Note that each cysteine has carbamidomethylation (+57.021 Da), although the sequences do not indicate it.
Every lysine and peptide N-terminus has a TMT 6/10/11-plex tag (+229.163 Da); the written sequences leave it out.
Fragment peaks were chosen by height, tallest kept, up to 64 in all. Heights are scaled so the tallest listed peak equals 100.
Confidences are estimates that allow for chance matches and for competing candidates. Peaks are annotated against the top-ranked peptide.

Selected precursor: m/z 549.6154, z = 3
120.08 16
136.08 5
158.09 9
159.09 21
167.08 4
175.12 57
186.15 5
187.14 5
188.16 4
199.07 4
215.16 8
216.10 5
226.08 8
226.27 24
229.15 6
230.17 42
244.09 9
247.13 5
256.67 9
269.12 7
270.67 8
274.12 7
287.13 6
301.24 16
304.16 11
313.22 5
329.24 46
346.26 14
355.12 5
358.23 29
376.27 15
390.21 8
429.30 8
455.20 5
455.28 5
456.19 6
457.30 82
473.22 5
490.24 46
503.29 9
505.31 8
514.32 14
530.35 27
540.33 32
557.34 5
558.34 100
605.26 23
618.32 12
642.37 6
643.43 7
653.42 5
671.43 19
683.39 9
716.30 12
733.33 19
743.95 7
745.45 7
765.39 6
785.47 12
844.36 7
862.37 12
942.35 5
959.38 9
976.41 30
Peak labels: y1-NH3 (158.09) | immonium W (159.09) | y1 (175.12) | int(NE-CO) (216.10) | int(NE-H2O) (226.08) | whole tag (230.17) | int(NE) (244.09) | y2-NH3 (287.13) | a1 (301.24) | y2 (304.16) | b1 (329.24) | a2 (429.30) | b2 (457.30) | y3 (490.24) | a3 (530.35) | b3-H2O (540.33) | b3 (558.34) | y4 (605.26) | a4 (643.43) | b4-H2O (653.42) | b4 (671.43) | y5-NH3 (716.30) | y5 (733.33) | b5 (785.47) | y6-H2O (844.36) | y6 (862.37) | y7-NH3 (959.38) | y7 (976.41)
What it could be:
1. VQTLNEQDWER	confident
Formula: C68[13C]4H112N19[15N]O24
Precursor error: -1.2 ppm
Matched intensity: 69%
Cleavages seen: 10 of 10
From protein: Liprin-alpha-1 (PPFIA1, Q13136)
Taxon: Homo sapiens
Measured neutral mass: 1645.824 Da
Order not shown by the fragments: none

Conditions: The sample comes from Homo sapiens. Digestion: trypsin. Peptides were fragmented with HCD and the spectra were recorded on Orbitrap Fusion.